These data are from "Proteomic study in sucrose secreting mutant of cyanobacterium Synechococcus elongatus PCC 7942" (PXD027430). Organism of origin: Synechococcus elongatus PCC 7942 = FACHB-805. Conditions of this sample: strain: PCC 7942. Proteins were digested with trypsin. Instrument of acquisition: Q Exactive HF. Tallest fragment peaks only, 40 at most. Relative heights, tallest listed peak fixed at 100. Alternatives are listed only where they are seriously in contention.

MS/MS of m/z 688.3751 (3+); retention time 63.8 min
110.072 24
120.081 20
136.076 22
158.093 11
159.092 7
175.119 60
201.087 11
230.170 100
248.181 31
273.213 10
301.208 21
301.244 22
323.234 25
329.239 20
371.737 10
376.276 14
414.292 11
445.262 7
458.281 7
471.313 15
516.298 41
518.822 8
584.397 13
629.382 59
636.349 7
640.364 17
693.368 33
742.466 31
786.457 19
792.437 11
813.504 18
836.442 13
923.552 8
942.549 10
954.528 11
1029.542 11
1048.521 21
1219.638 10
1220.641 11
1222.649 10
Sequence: [TMT6plex]-TNALLAEAGNSVGAYGVAR
Probability: 99%
Formula: C86[13C]4H148N25[15N]O29
Protein's organism: Synechococcus elongatus
Order not fixed by the main ion series: T1-N2, A8-S11, A14-A18
Fragment assignments:
- 175.119: y1
- 636.349: y6
- 693.368: y7
- 792.437: y8
- 445.262: b2
- 516.298: b3
- 629.382: b4
- 742.466: b5
- 813.504: b6
- 942.549: b7
- 158.093: y1-NH3
- 136.076: immonium Y
- 230.170: whole tag